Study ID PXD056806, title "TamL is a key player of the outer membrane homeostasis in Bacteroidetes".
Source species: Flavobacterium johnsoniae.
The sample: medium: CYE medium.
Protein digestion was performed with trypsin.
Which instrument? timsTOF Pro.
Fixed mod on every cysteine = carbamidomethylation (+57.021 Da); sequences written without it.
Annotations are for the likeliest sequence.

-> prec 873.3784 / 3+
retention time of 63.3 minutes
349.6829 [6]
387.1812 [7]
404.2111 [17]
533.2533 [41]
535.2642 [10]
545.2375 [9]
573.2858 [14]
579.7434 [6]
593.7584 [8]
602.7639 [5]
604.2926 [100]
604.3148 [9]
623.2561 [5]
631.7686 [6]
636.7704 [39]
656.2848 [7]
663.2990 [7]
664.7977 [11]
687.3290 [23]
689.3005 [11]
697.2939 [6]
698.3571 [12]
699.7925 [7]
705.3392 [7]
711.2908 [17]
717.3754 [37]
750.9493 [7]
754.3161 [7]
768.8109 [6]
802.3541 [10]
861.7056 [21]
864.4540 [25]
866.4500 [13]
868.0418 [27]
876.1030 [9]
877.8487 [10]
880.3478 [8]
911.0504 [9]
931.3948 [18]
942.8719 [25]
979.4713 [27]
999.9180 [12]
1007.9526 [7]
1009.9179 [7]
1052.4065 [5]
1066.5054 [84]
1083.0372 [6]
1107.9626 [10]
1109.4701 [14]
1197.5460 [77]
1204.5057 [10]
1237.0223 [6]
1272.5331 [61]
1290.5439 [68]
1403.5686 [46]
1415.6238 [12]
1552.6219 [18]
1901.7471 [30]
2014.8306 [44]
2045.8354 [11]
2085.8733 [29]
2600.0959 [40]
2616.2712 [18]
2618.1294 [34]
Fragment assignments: y3 = 404.2111; y4 = 533.2533; y5 = 604.2926; y6 = 717.3754; y7 = 864.4540; y8 = 979.4713; y9 = 1066.5054; y10 = 1197.5460; y11++ = 664.7977; y12 = 1415.6238; y18 = 2045.8354; b5 = 573.2858; b6 = 687.3290; b7 = 802.3541; b8 = 931.3948; b10++ = 545.2375; b12 = 1290.5439; b13++ = 711.2908; b14 = 1552.6219; b16++ = 877.8487; b17 = 1901.7471; b18 = 2014.8306; b19 = 2085.8733; b20++ = 1107.9626; y3-NH3 = 387.1812; y11-NH3++ = 656.2848; y12-NH3++ = 699.7925; b12-H2O = 1272.5331; b12-H2O++ = 636.7704; b13-H2O = 1403.5686; b17-NH3++ = 942.8719; p = 2618.1294
Likeliest peptide: KSDEINDEGTNSMMSDFIAEQEK
Assignment confidence: 99%
Other contenders: nothing close
Modifications: none
Calculated mass: 2617.1160 Da
Precursor mass error: -1.0 ppm
Matched intensity: 75%
Cleavages seen: 15 of 22
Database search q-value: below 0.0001